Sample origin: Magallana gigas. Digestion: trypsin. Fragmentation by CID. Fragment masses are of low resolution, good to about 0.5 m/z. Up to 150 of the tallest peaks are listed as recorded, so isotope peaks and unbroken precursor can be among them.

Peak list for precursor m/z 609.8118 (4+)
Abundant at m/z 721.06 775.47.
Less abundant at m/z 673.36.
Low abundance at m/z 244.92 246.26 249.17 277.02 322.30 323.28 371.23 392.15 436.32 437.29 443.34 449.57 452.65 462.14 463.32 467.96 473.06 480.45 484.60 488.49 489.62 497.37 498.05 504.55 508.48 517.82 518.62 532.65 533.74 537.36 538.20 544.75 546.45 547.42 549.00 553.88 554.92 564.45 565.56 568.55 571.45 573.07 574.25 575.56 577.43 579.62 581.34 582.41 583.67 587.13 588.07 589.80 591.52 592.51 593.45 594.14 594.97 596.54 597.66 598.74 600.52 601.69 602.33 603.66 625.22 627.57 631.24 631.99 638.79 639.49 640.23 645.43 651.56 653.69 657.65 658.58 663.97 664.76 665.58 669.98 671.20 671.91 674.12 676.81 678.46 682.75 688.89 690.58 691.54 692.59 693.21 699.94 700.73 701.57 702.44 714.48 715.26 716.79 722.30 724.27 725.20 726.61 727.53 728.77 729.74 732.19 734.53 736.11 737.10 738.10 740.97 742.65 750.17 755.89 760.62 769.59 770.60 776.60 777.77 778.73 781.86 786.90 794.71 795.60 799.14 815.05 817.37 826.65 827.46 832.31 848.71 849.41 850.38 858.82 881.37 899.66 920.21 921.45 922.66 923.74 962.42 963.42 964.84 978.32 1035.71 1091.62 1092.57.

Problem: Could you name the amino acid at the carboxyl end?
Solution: Arginine, i.e. R.

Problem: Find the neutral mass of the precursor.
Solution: 2435.218 Da, calculated as (m/z − 1.00728) × 4.

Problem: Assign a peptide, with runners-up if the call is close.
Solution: IYDEAEKIEPLTIFEHWFR (confidence 99%)

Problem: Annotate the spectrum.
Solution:
721.06 y17+++ or b6
775.47 y18+++
673.36 y10++
449.57 y10+++
639.49 y15+++
546.45 b9++
249.17 a2
738.10 y11++
277.02 b2

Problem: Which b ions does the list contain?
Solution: b2 and b9.

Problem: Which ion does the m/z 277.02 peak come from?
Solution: Identity of m/z 277.02: b2 - the first 2 residues (IY), charge 1+.

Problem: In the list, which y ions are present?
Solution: y10, y11, y15 and y18.

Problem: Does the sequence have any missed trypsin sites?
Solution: 1 (after K7).